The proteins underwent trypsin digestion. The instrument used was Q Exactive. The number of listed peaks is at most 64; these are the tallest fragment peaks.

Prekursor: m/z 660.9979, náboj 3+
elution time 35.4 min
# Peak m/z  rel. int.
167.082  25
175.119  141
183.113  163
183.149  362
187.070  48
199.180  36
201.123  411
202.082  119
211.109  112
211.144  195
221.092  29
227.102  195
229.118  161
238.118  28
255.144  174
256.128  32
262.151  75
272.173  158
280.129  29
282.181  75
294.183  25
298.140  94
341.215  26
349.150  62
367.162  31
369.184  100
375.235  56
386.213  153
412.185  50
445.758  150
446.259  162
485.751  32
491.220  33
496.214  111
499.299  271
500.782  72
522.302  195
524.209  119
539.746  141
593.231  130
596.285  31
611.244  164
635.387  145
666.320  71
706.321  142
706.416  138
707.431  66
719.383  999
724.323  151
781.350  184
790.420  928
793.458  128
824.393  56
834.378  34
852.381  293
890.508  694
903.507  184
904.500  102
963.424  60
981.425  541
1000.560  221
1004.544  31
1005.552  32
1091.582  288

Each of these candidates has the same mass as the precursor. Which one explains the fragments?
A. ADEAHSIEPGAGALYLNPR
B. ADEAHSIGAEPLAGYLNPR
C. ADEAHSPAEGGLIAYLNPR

The answer is B. Tally of matched b and y ions: 10 for A, 19 for B and 7 for C.

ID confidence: 0.99
What each peak is:
- 175.119: y1
- 183.113: internal SI-H2O
- 183.149: internal PL-CO
- 187.070: b2
- 201.123: internal SI
- 211.144: internal PL
- 221.092: internal GY
- 227.102: internal EP
- 255.144: y2-NH3
- 272.173: y2
- 280.129: internal AEP-H2O
- 282.181: internal PLA
- 298.140: internal AEP
- 369.184: y3-NH3
- 386.213: y3
- 491.220: b10^2
- 496.214: a5
- 499.299: y4
- 500.782: y9^2
- 524.209: b5
- 539.746: b11^2
- 593.231: b6-H2O
- 596.285: b12^2
- 611.244: b6
- 706.321: b7-H2O
- 719.383: y6
- 724.323: b7
- 781.350: b8
- 790.420: y7
- 824.393: a9
- 834.378: b9-H2O
- 852.381: b9
- 903.507: y8
- 963.424: b10-H2O
- 981.425: b10
- 1000.560: y9